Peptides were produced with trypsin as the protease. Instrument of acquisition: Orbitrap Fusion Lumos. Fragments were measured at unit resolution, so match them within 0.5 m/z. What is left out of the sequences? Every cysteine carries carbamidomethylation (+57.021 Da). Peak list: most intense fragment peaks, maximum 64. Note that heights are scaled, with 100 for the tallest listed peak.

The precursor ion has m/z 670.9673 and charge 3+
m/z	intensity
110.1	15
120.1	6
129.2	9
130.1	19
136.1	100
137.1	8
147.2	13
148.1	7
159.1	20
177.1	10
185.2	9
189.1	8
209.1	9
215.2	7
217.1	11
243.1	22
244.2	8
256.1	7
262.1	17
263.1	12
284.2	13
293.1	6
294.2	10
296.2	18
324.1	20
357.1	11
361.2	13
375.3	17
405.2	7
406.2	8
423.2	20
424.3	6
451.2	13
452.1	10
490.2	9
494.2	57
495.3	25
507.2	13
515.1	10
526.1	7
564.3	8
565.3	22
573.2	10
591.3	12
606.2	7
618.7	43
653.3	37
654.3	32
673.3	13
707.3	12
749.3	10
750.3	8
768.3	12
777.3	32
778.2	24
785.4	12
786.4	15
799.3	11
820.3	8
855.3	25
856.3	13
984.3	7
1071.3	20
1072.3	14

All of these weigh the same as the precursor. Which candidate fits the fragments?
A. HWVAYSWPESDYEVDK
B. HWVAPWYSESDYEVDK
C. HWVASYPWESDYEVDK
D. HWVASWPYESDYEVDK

Result: B, HWVAPWYSESDYEVDK. Tally of matched b and y ions: 11 for A, 15 for B, 11 for C and 11 for D.

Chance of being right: 0.99
Annotated peaks:
110.1,imm H
130.1,y1-NH3
136.1,imm Y
147.2,y1
159.1,imm W
262.1,y2
296.2,b5++ or a2
324.1,b2
361.2,y3
405.2,b3-H2O
423.2,b3
424.3,b3 iso1
490.2,y4
494.2,b4
495.3,b4 iso1
573.2,b5-H2O
591.3,b5
653.3,y5
768.3,y6
777.3,b6
855.3,y7
856.3,y7 iso1
984.3,y8
1071.3,y9
1072.3,y9 iso1